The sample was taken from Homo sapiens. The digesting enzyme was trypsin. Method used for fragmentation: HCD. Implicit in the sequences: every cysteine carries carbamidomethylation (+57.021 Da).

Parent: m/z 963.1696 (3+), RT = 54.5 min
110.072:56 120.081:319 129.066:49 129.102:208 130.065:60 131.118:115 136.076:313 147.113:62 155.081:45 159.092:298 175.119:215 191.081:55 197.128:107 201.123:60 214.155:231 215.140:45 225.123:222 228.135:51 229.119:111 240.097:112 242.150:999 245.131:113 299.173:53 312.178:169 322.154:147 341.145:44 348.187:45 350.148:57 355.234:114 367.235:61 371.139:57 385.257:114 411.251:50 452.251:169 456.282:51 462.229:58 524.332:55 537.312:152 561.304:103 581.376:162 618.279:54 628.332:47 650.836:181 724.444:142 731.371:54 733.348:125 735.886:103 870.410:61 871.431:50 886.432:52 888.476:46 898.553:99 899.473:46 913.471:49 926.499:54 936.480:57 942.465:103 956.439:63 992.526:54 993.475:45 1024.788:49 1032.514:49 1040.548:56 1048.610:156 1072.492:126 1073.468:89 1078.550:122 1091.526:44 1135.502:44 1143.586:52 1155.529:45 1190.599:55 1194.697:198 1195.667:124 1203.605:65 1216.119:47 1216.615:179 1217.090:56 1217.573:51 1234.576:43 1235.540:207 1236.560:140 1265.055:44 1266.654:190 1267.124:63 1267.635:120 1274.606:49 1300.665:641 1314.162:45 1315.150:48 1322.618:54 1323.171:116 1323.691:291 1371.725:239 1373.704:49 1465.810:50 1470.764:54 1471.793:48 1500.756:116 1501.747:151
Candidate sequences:
1. IQLTFEATLQQLEAPYNSDTVLVHR picked at isotope +1 (uncertain, 60%)
2. IQLTFEATLQ(deam)QLEAPYNSDTVLVHR (outside chance, 15%)
3. IQLTFEATLQQ(deam)LEAPYNSDTVLVHR (outside chance, 10%)
Protein match: Lysine-specific histone demethylase 1A (KDM1A, O60341); Location: 227-251; Protein's organism: Homo sapiens; Measured neutral mass: 2886.487 Da (M+1 peak)
Fragment annotation for the leading candidate: immonium H = 110.072, immonium F = 120.081, immonium Y = 136.076, y1 = 175.119, internal-LT-H2O = 197.128, internal-TV = 201.123, a2 = 214.155, internal-LT = 215.140, b2-NH3 = 225.123, b2 = 242.150, y2 = 312.178, b3 = 355.234, y3 = 411.251, b4 = 456.282, y4 = 524.332, y11^2+ = 650.836, y6 = 724.444, y8 = 926.499, y9 = 1040.548, y10 = 1203.605, y21^2+ = 1216.119, y21^2+ iso1 = 1216.615, y22^2+ = 1266.654, y11 = 1300.665, y23^2+ = 1323.171, y13 = 1500.756, y13 iso1 = 1501.747